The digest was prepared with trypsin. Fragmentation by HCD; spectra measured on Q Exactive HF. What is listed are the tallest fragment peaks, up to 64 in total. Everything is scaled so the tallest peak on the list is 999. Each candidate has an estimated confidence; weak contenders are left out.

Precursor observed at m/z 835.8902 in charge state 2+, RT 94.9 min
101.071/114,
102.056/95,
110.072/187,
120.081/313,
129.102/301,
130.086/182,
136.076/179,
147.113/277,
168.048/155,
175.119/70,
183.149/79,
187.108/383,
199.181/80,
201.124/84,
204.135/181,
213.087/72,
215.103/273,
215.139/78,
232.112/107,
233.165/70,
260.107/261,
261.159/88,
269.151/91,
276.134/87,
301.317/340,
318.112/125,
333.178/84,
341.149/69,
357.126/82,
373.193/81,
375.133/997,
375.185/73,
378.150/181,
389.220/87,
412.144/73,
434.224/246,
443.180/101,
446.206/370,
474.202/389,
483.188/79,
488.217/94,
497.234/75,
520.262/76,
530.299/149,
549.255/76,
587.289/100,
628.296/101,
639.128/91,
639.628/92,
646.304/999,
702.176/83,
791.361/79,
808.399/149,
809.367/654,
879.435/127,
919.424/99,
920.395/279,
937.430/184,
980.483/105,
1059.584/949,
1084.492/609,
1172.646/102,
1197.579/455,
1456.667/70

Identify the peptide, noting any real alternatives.
DVCGVLFQYPDTEGK [almost certain]

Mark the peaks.
101.071 -> imm(Q), 102.056 -> imm(E), 120.081 -> imm(F), 129.102 -> y1-18, 130.086 -> y1-17, 136.076 -> imm(Y), 147.113 -> y1, 187.108 -> a2, 204.135 -> y2, 213.087 -> int(PD), 215.103 -> b2, 233.165 -> int(LF-28), 260.107 -> int(VCG), 261.159 -> int(LF), 276.134 -> int(FQ), 318.112 -> b3, 333.178 -> y3, 357.126 -> b4-18, 373.193 -> int(CGVL), 375.133 -> b4, 389.220 -> int(LFQ), 434.224 -> y4, 443.180 -> int(PDTE), 446.206 -> a5, 474.202 -> b5, 549.255 -> y5, 587.289 -> b6, 628.296 -> y6-18, 646.304 -> y6, 791.361 -> y7-18, 809.367 -> y7, 919.424 -> y8-18, 920.395 -> y8-17, 937.430 -> y8, 1084.492 -> y9, 1197.579 -> y10, 1456.667 -> y13